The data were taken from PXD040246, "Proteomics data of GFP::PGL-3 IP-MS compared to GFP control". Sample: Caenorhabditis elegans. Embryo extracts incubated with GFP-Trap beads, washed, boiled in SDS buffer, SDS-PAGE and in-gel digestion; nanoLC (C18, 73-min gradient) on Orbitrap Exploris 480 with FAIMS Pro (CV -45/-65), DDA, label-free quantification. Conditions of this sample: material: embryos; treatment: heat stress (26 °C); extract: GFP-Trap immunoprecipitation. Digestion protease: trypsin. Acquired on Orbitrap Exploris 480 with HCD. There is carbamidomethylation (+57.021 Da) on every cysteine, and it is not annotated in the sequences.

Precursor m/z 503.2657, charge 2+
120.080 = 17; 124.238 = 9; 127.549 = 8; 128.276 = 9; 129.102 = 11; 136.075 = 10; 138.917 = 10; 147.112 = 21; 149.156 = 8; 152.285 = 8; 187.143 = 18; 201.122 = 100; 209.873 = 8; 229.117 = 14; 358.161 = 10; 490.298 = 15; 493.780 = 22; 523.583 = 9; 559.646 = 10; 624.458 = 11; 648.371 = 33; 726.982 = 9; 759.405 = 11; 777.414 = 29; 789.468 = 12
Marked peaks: 147.112 = y1 | 490.298 = y4 | 648.371 = y6 | 777.414 = y7 | 229.117 = b2 | 358.161 = b3 | 129.102 = y1-H2O | 759.405 = y7-H2O | 201.122 = a2 | 120.080 = immonium F
Hits:
#1 DLEASPFVK (prob. 98%)
Modifications: none
Calculated mass: 1004.5179 Da
Precursor error: -1.0 ppm
Bonds covered: 4 of 8